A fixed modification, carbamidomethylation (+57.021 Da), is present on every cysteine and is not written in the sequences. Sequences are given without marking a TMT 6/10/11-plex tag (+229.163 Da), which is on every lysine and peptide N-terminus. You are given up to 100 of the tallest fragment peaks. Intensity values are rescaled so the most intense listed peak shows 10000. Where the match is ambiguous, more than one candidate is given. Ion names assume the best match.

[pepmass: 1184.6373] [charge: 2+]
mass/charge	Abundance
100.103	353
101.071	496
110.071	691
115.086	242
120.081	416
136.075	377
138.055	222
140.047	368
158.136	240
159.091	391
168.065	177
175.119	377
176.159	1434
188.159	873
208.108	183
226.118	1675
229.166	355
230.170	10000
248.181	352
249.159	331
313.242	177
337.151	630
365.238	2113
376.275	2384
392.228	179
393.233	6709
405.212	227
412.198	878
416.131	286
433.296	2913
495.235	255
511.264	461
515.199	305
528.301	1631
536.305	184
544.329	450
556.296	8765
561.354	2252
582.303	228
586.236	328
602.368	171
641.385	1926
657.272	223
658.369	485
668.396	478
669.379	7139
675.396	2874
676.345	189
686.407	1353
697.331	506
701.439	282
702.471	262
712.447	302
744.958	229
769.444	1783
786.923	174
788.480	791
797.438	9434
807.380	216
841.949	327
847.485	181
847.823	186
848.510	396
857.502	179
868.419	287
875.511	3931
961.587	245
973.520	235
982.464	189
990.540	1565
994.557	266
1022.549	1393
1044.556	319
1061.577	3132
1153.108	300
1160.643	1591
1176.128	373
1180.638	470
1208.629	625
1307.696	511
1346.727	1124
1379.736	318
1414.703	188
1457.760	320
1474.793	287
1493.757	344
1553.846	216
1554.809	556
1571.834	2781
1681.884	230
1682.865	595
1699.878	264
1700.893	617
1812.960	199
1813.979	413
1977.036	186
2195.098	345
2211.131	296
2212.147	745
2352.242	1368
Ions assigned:
376.275: y1
433.296: y2
561.354: y3
675.396: y4
788.480: y5
875.511: y6
990.540: y7
1061.577: y8
1160.643: y9
1346.727: y10
1474.793: y11
1571.834: y12
1699.878: y13
1812.960: y14
393.233: b1
556.296: b2
669.379: b3
797.438: b4
1022.549: b6
1208.629: b7
1307.696: b8
1493.757: b10
544.329: y3-17
658.369: y4-17
857.502: y6-18
973.520: y7-17
1044.556: y8-17
1457.760: y11-17
1554.809: y12-17
1681.884: y13-18
1682.865: y13-17
365.238: a1
528.301: a2
641.385: a3
769.444: a4
994.557: a6
1180.638: a7
1176.128: precursor-17(2+)
226.118: internal-QP
405.212: internal-YIQ
412.198: internal-PQW
511.264: internal-PQWV
582.303: internal-PQWVA
697.331: internal-PQWVAD
101.071: imm. Q
136.075: imm. Y
159.091: imm. W
230.170: cleaved tag
1813.979: y14 M+1
Best match: YYIQPQWVADSINQGK
Match probability: 99%
Modifications: only the fixed ones
Chemical formula: C104[13C]8H168N24[15N]2O30
Mass error: -1.2 ppm
Share of listed intensity explained: 82%
Backbone bonds with an ion: 15 of 15
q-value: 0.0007
Protein: Pescadillo homolog (v1g194255, A7SWH1)
Order not shown by the fragments: none

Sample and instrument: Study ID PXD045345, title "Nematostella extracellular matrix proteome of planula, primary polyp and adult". Origin (species): Nematostella vectensis. Sample conditions: material: decellularized mesoglea (extracellular matrix). The digesting enzyme was trypsin. Source instrument: Q Exactive.